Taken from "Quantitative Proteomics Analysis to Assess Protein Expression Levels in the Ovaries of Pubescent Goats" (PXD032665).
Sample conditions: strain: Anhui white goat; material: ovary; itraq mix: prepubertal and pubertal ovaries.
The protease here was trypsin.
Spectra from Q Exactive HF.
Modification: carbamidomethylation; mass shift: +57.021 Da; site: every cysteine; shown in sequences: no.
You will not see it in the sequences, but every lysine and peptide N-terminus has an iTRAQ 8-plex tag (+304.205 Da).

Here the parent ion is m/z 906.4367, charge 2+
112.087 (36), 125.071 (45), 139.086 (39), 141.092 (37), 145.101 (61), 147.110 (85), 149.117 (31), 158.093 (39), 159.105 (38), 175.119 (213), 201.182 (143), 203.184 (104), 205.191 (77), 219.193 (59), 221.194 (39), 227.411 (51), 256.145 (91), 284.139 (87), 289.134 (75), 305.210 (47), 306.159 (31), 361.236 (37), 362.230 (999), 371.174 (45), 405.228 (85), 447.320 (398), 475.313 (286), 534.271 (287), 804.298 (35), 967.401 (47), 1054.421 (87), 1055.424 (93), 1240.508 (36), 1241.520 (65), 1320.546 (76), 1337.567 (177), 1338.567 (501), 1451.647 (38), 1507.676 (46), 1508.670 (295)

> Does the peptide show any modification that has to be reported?
No, none to report.

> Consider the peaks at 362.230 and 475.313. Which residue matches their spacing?
They sit 113.083 apart, and that matches leucine or isoleucine (L/I) (residue mass 113.084).

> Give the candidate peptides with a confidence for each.
GLPWSCSADEVMR, probability 99%

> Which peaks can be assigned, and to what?
175.119: y(1) +R; 306.159: y(2) +M; 405.228: y(3) +V; 534.271: y(4) +E; 967.401: y(8); 1054.421: y(9) +S; 1240.508: y(10) +W; 1337.567: y(11) +P; 362.230: b(1) +G; 475.313: b(2) +L; 158.093: y(1)-NH3; 289.134: y(2)-NH3; 1320.546: y(11)-NH3; 447.320: a(2); 256.145: internal PW-CO; 284.139: internal PW; 371.174: internal PWS; 112.087: immonium R-NH3; 305.210: whole tag; 1055.424: y(9) isotope

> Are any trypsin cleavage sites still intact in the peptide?
Missed cleavages: none.